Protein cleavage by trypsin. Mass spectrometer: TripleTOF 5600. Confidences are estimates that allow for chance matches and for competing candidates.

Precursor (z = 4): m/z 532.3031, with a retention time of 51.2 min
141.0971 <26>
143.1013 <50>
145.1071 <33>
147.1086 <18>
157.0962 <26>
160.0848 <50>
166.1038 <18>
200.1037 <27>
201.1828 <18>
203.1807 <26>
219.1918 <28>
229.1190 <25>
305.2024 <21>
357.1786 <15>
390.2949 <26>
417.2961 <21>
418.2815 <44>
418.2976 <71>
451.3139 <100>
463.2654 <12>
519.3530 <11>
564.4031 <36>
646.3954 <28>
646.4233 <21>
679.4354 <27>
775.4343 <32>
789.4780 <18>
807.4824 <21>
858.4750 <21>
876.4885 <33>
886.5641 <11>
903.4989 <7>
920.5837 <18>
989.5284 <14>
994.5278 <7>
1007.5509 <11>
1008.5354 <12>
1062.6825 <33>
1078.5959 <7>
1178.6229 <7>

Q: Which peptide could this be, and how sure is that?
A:
1. [iTRAQ8plex]-IIDETMAQLQDLK[iTRAQ8plex] (high, 99%)

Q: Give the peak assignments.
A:
200.1037  internal AQ
229.1190  internal ID
357.1786  internal LQD
390.2949  a1
418.2976  b1
451.3139  y1
564.4031  y2
646.3954  b3
679.4354  y3
789.4780  y4-H2O
807.4824  y4
858.4750  b5-H2O
876.4885  b5
920.5837  y5
989.5284  b6-H2O
1007.5509  b6
1078.5959  b7

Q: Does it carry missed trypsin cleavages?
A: Zero missed sites.

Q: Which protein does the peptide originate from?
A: Structural maintenance of chromosomes protein 1A (Smc1a, Q9CU62), residues 862 to 874.

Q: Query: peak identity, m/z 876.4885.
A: m/z 876.4885 = b5; the first 5 residues (IIDET), charge 1+.

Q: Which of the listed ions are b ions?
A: b1, b3, b5, b6 and b7.